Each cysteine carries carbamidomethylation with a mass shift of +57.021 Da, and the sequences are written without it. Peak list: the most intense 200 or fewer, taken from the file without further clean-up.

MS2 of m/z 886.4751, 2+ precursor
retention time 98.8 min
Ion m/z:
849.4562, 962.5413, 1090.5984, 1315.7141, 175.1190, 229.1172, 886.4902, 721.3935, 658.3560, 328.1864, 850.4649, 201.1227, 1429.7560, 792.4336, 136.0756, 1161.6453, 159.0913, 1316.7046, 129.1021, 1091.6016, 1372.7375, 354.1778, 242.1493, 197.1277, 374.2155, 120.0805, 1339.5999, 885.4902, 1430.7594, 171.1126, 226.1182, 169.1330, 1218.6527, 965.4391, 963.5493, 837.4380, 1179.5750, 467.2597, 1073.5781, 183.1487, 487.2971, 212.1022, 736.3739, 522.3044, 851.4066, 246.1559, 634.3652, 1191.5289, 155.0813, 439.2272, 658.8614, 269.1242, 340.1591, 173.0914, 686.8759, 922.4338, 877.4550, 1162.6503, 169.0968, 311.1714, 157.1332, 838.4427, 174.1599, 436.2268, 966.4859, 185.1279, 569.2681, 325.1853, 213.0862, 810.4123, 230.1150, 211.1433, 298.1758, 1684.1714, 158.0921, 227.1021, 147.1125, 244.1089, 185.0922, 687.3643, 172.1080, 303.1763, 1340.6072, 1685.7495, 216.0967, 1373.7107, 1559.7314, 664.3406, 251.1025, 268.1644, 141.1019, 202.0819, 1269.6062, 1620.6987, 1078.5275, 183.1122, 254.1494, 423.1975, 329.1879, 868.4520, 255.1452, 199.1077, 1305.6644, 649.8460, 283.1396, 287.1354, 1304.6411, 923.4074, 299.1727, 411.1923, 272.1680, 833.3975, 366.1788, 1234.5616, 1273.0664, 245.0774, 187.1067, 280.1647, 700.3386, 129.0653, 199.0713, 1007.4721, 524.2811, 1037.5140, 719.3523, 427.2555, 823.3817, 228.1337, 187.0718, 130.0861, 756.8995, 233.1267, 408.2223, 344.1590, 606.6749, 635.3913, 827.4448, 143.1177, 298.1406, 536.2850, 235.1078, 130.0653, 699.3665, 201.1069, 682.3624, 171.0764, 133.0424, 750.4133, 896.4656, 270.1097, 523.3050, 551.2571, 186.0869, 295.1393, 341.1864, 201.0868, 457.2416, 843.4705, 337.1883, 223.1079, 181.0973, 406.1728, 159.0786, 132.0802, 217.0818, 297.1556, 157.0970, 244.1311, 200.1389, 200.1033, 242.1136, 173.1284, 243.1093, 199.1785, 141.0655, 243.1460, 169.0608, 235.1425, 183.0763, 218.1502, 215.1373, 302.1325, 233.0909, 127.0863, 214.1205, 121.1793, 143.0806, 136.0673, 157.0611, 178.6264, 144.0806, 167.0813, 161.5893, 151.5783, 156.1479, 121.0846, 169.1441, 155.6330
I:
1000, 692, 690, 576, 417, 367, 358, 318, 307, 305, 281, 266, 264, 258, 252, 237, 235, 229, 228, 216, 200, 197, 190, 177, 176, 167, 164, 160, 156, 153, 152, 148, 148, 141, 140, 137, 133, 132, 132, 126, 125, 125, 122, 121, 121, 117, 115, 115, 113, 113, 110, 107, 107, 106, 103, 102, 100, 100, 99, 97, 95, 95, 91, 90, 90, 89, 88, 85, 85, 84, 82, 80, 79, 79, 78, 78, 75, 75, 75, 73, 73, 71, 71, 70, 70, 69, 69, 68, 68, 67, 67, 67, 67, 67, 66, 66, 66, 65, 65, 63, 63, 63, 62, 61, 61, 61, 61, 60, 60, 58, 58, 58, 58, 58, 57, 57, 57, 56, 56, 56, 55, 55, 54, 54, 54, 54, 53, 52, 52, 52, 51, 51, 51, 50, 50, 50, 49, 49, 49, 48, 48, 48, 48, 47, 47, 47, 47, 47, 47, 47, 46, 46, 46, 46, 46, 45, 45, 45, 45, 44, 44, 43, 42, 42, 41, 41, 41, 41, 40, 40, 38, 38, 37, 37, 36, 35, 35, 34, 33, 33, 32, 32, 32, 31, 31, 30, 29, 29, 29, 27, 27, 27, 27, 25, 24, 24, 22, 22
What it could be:
* LGATGGPGAQLGASFLQAR (very high, 99%)
Mods: none; Elemental formula: C77H126N24O24; Share of listed intensity explained: 48%; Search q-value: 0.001; Protein's organism: Homo sapiens; Measured neutral mass: 1770.936 Da; Stretches of unproven order: L1-G2
Peaks accounted for: 120.0805 is imm F, 121.0846 is imm F M+1, 127.0863 is internal GP-CO, 129.0653 is internal GA, 143.1177 is a2, 155.0813 is internal GP, 158.0921 is y1-NH3, 171.1126 is b2, 172.1080 is internal AQ-CO, 173.0914 is internal AT, 175.1190 is y1, 200.1033 is internal AQ, 212.1022 is internal GGP, 216.0967 is internal TGG, 226.1182 is internal PGA, 230.1150 is internal GAT, 235.1078 is internal SF, 242.1493 is b3, 246.1559 is y2, 269.1242 is internal GGPG, 283.1396 is internal GPGA, 287.1354 is internal GATG, 299.1727 is internal QLG, 325.1853 is b4-H2O, 354.1778 is internal PGAQ, 374.2155 is y3, 439.2272 is b6-H2O, 457.2416 is b6, 467.2597 is internal PGAQL, 487.2971 is y4, 524.2811 is internal PGAQLG, 536.2850 is b7-H2O, 634.3652 is y5, 649.8460 is y13-NH3++, 658.3560 is y13++, 658.8614 is y13++ M+1, 664.3406 is b9-H2O, 682.3624 is b9, 686.8759 is y14++, 721.3935 is y6, 756.8995 is y16-H2O++, 792.4336 is y7, 810.4123 is b10, 849.4562 is y8, 850.4649 is y8 M+1, 962.5413 is y9, 963.5493 is y9 M+1, 1073.5781 is y10-NH3, 1090.5984 is y10, 1091.6016 is y10 M+1, 1161.6453 is y11, 1162.6503 is y11 M+1, 1218.6527 is y12, 1315.7141 is y13, 1372.7375 is y14, 1429.7560 is y15, 1430.7594 is y15 M+1

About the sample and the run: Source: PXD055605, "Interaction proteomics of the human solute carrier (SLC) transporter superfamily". The sample was prepared from Homo sapiens. Recorded for this sample: strain: HEK 293 Jump In T-REx; material: cells; genotype: overexpression of strep-HA-tagged SLC15A3; treatment: doxycycline induction; dose: 1 µg/mL doxycycline; time: 24 h induction; medium: high-glucose DMEM with 10% FBS; extract: StrepTactin affinity purification. The sample was digested using trypsin. Precursors were fragmented using HCD; instrument: Q Exactive.